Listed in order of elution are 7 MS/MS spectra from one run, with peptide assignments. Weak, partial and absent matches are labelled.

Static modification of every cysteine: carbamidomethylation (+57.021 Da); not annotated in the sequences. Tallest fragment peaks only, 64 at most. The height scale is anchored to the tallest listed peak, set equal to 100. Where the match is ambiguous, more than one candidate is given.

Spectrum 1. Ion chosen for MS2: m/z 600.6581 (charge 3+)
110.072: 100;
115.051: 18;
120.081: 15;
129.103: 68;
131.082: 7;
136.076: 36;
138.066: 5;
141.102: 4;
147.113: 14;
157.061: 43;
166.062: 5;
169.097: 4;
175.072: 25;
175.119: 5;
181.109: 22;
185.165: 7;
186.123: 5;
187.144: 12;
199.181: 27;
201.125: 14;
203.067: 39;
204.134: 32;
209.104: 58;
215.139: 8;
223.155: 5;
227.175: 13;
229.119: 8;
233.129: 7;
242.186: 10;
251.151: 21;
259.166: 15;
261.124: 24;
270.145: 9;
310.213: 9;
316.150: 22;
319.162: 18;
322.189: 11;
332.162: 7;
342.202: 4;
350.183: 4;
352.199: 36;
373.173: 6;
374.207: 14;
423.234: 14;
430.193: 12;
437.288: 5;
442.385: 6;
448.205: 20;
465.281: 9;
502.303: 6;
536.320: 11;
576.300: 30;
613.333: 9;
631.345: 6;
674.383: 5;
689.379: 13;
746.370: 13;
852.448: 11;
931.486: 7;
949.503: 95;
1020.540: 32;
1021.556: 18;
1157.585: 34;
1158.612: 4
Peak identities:
* 147.113 = y1
* 204.134 = y2
* 319.162 = y3
* 448.205 = y4
* 576.300 = y5
* 689.379 = y6
* 852.448 = y7
* 949.503 = y8
* 1020.540 = y9
* 203.067 = b2
* 316.150 = b3
* 129.103 = y1-H2O
* 186.123 = y2-H2O
* 430.193 = y4-H2O
* 931.486 = y8-H2O
* 175.072 = a2
* 141.102 = int(AP-CO)
* 169.097 = int(AP)
* 181.109 = int(HA-CO)
* 187.144 = int(IT-CO)
* 199.181 = int(II-CO)
* 201.125 = int(DI-CO)
* 209.104 = int(HA)
* 215.139 = int(IT)
* 223.155 = int(LH-CO)
* 227.175 = int(II)
* 229.119 = int(DI)
* 233.129 = int(PY-CO)
* 242.186 = int(IK)
* 251.151 = int(LH)
* 261.124 = int(PY)
* 322.189 = int(LHA)
* 332.162 = int(APY)
* 342.202 = int(DII)
* 352.199 = int(TLH)
* 373.173 = int(KEN[Deamidated])
* 374.207 = int(PYI)
* 423.234 = int(TLHA)
* 465.281 = int(ITLH)
* 502.303 = int(PYIK)
* 631.345 = int(PYIKE)
* 746.370 = int(PYIKEN[Deamidated])
* 110.072 = H immonium
* 136.076 = Y immonium
ID: SDIITLHAPYIKEN[Deamidated]GK (high, 99%)
Precursor neutral mass: 1798.952 Da

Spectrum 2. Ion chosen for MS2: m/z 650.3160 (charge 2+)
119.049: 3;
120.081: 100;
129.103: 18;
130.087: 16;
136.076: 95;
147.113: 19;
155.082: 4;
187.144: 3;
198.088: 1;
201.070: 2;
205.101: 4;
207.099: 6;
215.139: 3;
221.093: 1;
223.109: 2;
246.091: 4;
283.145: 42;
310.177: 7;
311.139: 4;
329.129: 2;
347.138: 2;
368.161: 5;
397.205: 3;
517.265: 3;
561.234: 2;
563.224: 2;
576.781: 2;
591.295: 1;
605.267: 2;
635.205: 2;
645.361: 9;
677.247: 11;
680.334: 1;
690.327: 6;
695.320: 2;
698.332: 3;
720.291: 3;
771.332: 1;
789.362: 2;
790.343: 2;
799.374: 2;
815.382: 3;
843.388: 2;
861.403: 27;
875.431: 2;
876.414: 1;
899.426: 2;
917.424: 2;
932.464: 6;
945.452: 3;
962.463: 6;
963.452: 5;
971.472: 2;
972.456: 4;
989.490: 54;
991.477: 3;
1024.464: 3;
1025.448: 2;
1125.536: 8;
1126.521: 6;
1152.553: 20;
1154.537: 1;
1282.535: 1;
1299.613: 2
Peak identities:
* 147.113 = y1
* 310.177 = y2
* 397.205 = y3
* 932.464 = y8
* 989.490 = y9
* 1152.553 = y10
* 576.781 = y10++
* 311.139 = b2
* 368.161 = b3
* 677.247 = b6
* 790.343 = b7
* 129.103 = y1-H2O
* 130.087 = y1-NH3
* 971.472 = y9-H2O
* 972.456 = b9-H2O
* 283.145 = a2
* 221.093 = int(YG)
* 120.081 = F immonium
* 136.076 = Y immonium
ID: FYGATDIISYK + a sodium ion in place of a proton (+21.982 Da) (site open) (fairly high, 90%)
Precursor neutral mass: 1298.617 Da

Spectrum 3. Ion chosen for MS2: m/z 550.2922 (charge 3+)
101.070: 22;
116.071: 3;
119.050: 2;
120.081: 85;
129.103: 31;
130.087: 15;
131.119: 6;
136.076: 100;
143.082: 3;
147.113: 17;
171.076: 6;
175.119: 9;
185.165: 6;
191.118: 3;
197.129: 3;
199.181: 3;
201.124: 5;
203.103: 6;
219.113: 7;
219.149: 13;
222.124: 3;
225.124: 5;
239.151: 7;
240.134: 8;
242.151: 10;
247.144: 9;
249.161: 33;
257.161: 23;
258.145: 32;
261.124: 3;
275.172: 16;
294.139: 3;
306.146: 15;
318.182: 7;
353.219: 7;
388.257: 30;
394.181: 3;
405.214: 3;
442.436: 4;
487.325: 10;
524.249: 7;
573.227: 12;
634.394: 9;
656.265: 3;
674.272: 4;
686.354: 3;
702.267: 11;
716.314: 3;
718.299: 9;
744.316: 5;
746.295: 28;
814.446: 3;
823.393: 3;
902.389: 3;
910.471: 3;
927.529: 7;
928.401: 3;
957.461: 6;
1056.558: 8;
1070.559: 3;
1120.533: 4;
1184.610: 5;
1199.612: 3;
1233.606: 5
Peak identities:
* 147.113 = y1
* 275.172 = y2
* 388.257 = y3
* 487.325 = y4
* 634.394 = y5
* 353.219 = y6++
* 1056.558 = y9
* 744.316 = b6
* 129.103 = y1-H2O
* 130.087 = y1-NH3
* 257.161 = y2-H2O
* 258.145 = y2-NH3
* 249.161 = a2
* 191.118 = int(AF-CO)
* 201.124 = int(IS)
* 219.113 = int(AF)
* 219.149 = int(FV-CO)
* 242.151 = int(LQ)
* 247.144 = int(FV)
* 306.146 = int(SAF)
* 318.182 = int(AFV)
* 405.214 = int(SAFV)
* 101.070 = Q immonium
* 120.081 = F immonium
* 136.076 = Y immonium
ID: LYSTQEISAFVLQK and a sodium ion in place of a proton (+21.982 Da), position not fixed by the fragments (fairly high, 90%)
Precursor neutral mass: 1647.855 Da

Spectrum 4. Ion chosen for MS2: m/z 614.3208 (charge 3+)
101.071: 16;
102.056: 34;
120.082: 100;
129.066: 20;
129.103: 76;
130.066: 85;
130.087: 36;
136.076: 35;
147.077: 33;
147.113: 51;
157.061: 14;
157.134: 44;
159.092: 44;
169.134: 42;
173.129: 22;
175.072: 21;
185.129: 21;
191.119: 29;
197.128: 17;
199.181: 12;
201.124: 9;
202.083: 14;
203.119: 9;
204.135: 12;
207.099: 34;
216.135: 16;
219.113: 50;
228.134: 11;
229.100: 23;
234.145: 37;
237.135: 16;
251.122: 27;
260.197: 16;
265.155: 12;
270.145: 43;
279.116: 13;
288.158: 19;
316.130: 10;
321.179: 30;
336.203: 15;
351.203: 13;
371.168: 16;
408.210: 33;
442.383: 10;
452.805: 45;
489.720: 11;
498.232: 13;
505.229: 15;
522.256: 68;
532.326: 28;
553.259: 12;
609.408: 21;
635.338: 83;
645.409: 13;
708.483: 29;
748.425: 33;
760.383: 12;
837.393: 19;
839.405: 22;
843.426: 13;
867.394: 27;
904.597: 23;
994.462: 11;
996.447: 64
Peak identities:
* 147.113 = y1
* 234.145 = y2
* 321.179 = y3
* 408.210 = y4
* 522.256 = y5
* 635.338 = y6
* 748.425 = y7
* 175.072 = b2
* 288.158 = b3
* 994.462 = b9
* 129.103 = y1-H2O
* 130.087 = y1-NH3
* 216.135 = y2-H2O
* 505.229 = y5-NH3
* 157.061 = b2-H2O
* 270.145 = b3-H2O
* 147.077 = a2
* 101.071 = Q immonium
* 159.092 = W immonium
ID: SSLAIGQWEVILNSSSK plus a sodium ion in place of a proton (+21.982 Da), site not determined (fairly high, 90%)
Precursor neutral mass: 1839.941 Da

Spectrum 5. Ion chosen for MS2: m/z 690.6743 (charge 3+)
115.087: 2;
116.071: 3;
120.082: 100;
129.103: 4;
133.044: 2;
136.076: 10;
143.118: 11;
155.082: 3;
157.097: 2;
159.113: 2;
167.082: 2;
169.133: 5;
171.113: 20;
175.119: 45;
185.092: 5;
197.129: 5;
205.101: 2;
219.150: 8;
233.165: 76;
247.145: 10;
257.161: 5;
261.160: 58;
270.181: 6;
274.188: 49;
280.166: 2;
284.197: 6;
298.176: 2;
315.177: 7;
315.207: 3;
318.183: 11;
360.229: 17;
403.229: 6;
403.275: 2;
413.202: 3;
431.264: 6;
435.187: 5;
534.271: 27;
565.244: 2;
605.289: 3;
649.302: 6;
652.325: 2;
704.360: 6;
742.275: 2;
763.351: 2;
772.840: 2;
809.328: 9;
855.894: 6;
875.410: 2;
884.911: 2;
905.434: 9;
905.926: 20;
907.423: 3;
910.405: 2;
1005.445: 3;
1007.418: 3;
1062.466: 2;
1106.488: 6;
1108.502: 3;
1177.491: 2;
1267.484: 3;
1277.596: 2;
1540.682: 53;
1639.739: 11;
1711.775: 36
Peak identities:
* 175.119 = y1
* 274.188 = y2
* 403.229 = y3
* 534.271 = y4
* 649.302 = y5
* 809.328 = y6
* 1005.445 = y8
* 1106.488 = y9
* 1540.682 = y13
* 1639.739 = y14
* 855.894 = y15++
* 905.434 = y16++
* 261.160 = b2
* 360.229 = b3
* 431.264 = b4
* 257.161 = y2-NH3
* 233.165 = a2
* 143.118 = int(VA-CO)
* 157.097 = int(PS-CO)
* 167.082 = int(PS-H2O)
* 169.133 = int(VP-CO)
* 171.113 = int(VA)
* 185.092 = int(PS)
* 197.129 = int(VP)
* 219.150 = int(FV-CO)
* 247.145 = int(FV)
* 270.181 = int(VAV)
* 280.166 = int(PSL-H2O)
* 298.176 = int(PSL)
* 318.183 = int(FVA)
* 435.187 = int(PSLD[Cation:Na])
* 120.082 = F immonium
* 133.044 = C(cam) immonium
ID: LFVAVPSLDTPVCDMEVR plus a sodium ion in place of a proton (+21.982 Da), site not determined (fairly high, 90%)
Precursor neutral mass: 2069.001 Da

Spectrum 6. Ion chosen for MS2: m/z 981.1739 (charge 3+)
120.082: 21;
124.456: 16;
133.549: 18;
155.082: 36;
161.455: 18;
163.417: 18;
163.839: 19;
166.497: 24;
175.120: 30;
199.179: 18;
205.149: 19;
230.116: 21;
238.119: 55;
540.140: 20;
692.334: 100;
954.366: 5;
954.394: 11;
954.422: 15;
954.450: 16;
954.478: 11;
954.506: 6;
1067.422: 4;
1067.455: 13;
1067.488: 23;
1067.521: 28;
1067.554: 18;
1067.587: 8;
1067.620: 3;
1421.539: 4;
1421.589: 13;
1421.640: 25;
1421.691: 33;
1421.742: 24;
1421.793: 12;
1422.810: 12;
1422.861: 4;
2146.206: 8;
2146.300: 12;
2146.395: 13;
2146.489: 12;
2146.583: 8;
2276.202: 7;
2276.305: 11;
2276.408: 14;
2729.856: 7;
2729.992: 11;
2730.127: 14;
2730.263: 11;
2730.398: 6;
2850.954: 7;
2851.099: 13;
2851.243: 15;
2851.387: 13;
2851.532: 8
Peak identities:
* 175.120 = y1
* 692.334 = y6
* 954.422 = y8
* 1067.521 = y9
* 1421.691 = y13
* 230.116 = b3
* 120.082 = F immonium
ID: TGAVLCLIDLDTVM[Oxidation]PGTVLFDTGDMIR picked at isotope +2 (low, 60%); alternatively anything else (low, 40%)
Precursor neutral mass: 2940.500 Da (M+2 peak)

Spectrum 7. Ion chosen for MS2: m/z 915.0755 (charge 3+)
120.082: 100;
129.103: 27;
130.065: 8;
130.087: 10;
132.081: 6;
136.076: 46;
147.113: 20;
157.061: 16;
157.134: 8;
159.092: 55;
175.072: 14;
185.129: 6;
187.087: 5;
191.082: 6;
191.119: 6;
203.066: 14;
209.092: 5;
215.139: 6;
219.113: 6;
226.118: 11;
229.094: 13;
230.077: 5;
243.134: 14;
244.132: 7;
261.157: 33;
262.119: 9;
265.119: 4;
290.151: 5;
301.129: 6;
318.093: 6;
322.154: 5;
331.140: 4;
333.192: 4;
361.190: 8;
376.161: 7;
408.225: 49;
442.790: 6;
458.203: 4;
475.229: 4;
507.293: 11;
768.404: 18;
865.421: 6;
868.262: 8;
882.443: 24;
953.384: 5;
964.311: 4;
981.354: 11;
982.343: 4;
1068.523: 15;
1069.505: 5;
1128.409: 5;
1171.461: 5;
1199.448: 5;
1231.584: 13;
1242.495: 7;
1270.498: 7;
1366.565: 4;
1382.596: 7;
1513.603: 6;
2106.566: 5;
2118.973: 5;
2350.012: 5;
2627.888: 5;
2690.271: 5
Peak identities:
* 147.113 = y1
* 261.157 = y2
* 408.225 = y3
* 507.293 = y4
* 768.404 = y7
* 882.443 = y8
* 1068.523 = y9
* 1231.584 = y10
* 203.066 = b2
* 318.093 = b3
* 868.262 = b9
* 981.354 = b10
* 1128.409 = b11
* 1199.448 = b12
* 1270.498 = b13
* 129.103 = y1-H2O
* 130.087 = y1-NH3
* 244.132 = y2-NH3
* 865.421 = y8-NH3
* 1366.565 = b14-NH3
* 175.072 = a2
* 1171.461 = a12
* 1242.495 = a13
* 157.134 = int(AL-CO)
* 185.129 = int(AL)
* 191.119 = int(FA-CO)
* 215.139 = int(LE-CO)
* 219.113 = int(FA)
* 229.094 = int(GGN)
* 230.077 = int(DN)
* 243.134 = int(LE)
* 262.119 = int(FN)
* 290.151 = int(FAA)
* 301.129 = int(WN)
* 361.190 = int(VFN)
* 376.161 = int(NGGF)
* 120.082 = F immonium
* 136.076 = Y immonium
* 159.092 = W immonium
ID: SDDNDGGNALFAALEYWNGGFVFNK, carrying a sodium ion in place of a proton (+21.982 Da) at an undetermined site (fairly high, 90%)
Precursor neutral mass: 2742.205 Da

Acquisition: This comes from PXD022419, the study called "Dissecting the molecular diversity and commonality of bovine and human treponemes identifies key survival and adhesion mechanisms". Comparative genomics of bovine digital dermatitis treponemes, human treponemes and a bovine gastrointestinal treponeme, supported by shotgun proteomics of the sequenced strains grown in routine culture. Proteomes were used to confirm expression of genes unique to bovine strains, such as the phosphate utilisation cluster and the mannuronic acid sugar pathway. Conditions of this sample: material: cell pellet. The protein sample was treated with trypsin for digestion. Instrument = Q Exactive.